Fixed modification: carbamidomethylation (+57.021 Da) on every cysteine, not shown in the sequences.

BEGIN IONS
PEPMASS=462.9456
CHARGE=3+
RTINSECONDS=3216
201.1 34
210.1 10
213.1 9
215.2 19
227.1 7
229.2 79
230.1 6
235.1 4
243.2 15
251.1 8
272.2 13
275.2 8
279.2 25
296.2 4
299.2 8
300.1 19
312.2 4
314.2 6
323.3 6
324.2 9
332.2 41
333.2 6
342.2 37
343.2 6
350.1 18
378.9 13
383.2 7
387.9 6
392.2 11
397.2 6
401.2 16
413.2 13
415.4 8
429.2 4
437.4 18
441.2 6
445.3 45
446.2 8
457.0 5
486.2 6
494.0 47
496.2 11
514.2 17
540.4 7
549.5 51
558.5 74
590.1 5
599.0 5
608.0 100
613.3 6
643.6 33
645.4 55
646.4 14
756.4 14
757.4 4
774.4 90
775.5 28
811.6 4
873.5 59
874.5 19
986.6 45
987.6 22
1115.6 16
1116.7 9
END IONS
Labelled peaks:
  275.2 y2
  332.2 y3
  445.3 y4
  645.4 y6
  323.3 y6²⁺
  774.4 y7
  387.9 y7²⁺
  873.5 y8
  437.4 y8²⁺
  986.6 y9
  494.0 y9²⁺
  1115.6 y10
  608.0 y11²⁺
  643.6 y12²⁺
  272.2 b3
  401.2 b4
  201.1 b4²⁺
  514.2 b5
  613.3 b6
  415.4 b8²⁺
  540.4 y5-H2O
  756.4 y7-H2O
  378.9 y7-H2O²⁺
  549.5 y10-H2O²⁺
  599.0 y11-H2O²⁺
  383.2 b4-H2O
  496.2 b5-H2O
  486.2 a5
  558.5 y10²⁺ or y5
  457.0 p-H2O³⁺
  446.2 y4 M+1
  646.4 y6 M+1
  775.5 y7 M+1
  874.5 y8 M+1
  987.6 y9 M+1
  1116.7 y10 M+1
Top hit: TAVELVESLLGKK
Estimated confidence: almost certain, 99%
Matched intensity: 73%; Backbone bonds with an ion: 11 of 12; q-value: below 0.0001; Protein: Arginase (rocF, P39138); Taxon: Bacillus subtilis; Neutral mass: 1385.815 Da

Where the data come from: Source species: Bacillus subtilis subsp. subtilis NCIB 3610 = ATCC 6051 = DSM 10. Sample conditions: strain: NCIB 3610; material: pellicle biofilm cells; time: 32 h. Cleavage enzyme: trypsin. For these spectra the fragmentation method was HCD. Fragment masses are of low resolution, good to about 0.5 m/z.